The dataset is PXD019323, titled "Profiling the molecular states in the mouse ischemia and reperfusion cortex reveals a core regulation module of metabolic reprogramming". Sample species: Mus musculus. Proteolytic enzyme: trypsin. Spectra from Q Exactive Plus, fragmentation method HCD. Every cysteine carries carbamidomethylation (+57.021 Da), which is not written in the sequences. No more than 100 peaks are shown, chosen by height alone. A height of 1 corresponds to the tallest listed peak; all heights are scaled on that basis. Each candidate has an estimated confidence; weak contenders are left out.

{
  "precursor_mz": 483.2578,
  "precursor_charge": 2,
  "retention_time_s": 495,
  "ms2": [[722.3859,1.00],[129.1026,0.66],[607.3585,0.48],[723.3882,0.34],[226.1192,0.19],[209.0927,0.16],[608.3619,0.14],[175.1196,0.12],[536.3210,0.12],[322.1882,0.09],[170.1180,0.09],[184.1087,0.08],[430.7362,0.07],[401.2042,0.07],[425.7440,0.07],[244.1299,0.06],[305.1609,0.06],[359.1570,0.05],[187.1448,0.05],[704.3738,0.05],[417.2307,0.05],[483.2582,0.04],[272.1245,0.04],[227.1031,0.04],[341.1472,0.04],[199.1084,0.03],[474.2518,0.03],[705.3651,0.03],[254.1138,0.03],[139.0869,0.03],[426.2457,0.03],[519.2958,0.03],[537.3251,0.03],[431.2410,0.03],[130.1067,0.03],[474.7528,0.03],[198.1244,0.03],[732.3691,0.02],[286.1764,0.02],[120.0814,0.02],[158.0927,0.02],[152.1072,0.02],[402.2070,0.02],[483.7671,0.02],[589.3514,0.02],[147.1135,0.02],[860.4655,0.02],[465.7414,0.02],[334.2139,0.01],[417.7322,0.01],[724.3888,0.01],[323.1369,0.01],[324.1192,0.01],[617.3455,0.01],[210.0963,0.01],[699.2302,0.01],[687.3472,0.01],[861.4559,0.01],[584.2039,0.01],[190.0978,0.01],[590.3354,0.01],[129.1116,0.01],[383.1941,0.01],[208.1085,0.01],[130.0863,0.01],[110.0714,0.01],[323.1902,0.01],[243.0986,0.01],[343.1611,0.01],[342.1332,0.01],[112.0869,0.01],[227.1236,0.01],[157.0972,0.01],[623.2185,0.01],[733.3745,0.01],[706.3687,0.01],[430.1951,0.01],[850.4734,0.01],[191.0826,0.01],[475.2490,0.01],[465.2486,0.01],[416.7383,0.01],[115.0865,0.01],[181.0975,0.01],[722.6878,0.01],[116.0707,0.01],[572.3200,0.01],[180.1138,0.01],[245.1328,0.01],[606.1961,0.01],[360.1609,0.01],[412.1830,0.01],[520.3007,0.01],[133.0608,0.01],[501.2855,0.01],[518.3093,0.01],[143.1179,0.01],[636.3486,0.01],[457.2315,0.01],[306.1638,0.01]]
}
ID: DKDAK(hib)FR
Reliability: 90%
Modified residues: hydroxyisobutyrylation on K5 | Molecular formula: C42H68N12O14 | Matched intensity: 66% | Backbone bonds with an ion: 6 of 6 | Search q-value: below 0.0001 | Species: Mus musculus | Observed mass: 964.501 Da | Order not shown by the fragments: none
Peaks accounted for: 112.09 is immonium R-NH3; 120.08 is immonium F; 158.09 is y_1-NH3; 175.12 is y_1; 226.12 is b_2-H2O; 227.10 is b_2-NH3; 227.12 is b_2-H2O iso1; 244.13 is b_2; 245.13 is b_2 iso1; 286.18 is int AK(hib); 305.16 is y_2-NH3; 306.16 is y_2-NH3 iso1; 322.19 is y_2; 323.19 is y_2 iso1; 341.15 is b_3-H2O; 342.13 is b_3-NH3; 359.16 is b_3; 360.16 is b_3 iso1; 401.20 is int DAK(hib); 402.21 is int DAK(hib) iso1; 412.18 is b_4-H2O; 416.74 is y_6-H2O^2; 417.23 is y_6-NH3^2; 417.73 is y_6-NH3^2 iso1; 425.74 is y_6^2; 426.25 is y_6^2 iso1; 430.20 is b_4; 474.25 is p-H2O^2; 474.75 is p-H2O^2 iso1; 483.26 is p^2; 518.31 is y_3-H2O; 519.30 is y_3-NH3; 520.30 is y_3-NH3 iso1; 536.32 is y_3; 537.33 is y_3 iso1; 589.35 is y_4-H2O; 590.34 is y_4-NH3; 607.36 is y_4; 608.36 is y_4 iso1; 704.37 is y_5-H2O; 705.37 is y_5-NH3; 706.37 is y_5-NH3 iso1; 722.39 is y_5; 723.39 is y_5 iso1; 724.39 is y_5 iso2; 850.47 is y_6